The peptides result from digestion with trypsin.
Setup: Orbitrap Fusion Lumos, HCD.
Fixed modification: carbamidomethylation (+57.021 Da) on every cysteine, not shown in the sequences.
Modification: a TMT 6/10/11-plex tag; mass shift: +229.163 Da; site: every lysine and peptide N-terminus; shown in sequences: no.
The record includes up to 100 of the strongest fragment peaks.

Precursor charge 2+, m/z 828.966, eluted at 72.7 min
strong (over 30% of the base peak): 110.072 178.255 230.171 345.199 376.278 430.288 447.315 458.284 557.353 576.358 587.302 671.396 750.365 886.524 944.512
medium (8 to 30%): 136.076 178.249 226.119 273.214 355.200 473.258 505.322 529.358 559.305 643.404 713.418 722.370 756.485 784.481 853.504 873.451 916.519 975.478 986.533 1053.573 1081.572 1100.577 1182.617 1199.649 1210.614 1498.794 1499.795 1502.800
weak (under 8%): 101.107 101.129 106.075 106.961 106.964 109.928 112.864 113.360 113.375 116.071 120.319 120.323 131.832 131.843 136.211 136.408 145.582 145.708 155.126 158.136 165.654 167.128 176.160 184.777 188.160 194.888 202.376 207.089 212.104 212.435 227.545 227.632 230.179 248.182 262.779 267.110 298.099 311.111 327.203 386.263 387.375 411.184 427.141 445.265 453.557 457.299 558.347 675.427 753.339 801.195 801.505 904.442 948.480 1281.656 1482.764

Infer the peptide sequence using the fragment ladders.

With a charge of 2+, the precursor at m/z 828.966 amounts to 1655.917 Da as a neutral molecule.

The y series goes from the C-terminus, and its starting value is water plus a proton (19.018):
y1 376.278: +357.260 = K(+229.16)
y2 447.315: +71.037 = A
y3 576.358: +129.043 = E
y4 713.418: +137.060 = H
y5 873.451: +160.033 = C(+57.02)
y6 986.533: +113.082 = L/I
y7 1100.577: +114.044 = N
y8 1199.649: +99.072 = V
MH+ exceeds the last y ion by 457.28, corresponding to a gap consistent with D + L/I, or E + V, or M + P, after taking off the terminal +229.16

From a start of one proton (1.007), the b ions read from the N-terminal end:
b1 345.199: +344.192 = D with the terminal +229.16
b2 458.284: +113.085 = L/I
b3 557.353: +99.069 = V
b4 671.396: +114.043 = N
b5 784.481: +113.085 = L/I
b6 944.512: +160.031 = C(+57.02)
b7 1081.572: +137.060 = H
b8 1210.614: +129.042 = E
b9 1281.656: +71.042 = A
Step from the final b ion to the whole peptide (MH+ - H2O): 357.26 = K(+229.16)

The assignment is DIVNLCHEAK, and calculation gives its mass as 1655.907 Da. The mass differences alone cannot distinguish L from I.

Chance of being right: 99%
Peak identities:
m/z 376.278: y1
m/z 447.315: y2
m/z 576.358: y3
m/z 713.418: y4
m/z 873.451: y5
m/z 986.533: y6
m/z 1100.577: y7
m/z 1199.649: y8
m/z 345.199: b1
m/z 458.284: b2
m/z 557.353: b3
m/z 671.396: b4
m/z 784.481: b5
m/z 944.512: b6
m/z 1081.572: b7
m/z 1210.614: b8
m/z 1281.656: b9
m/z 558.347: y3-H2O
m/z 1182.617: y8-NH3
m/z 430.288: a2
m/z 529.358: a3
m/z 643.404: a4
m/z 756.485: a5
m/z 916.519: a6
m/z 1053.573: a7
m/z 267.110: int HE
m/z 298.099: int CH
m/z 327.203: int IVN
m/z 411.184: int LCH
m/z 427.141: int CHE
m/z 110.072: imm. H
m/z 230.171: tag ion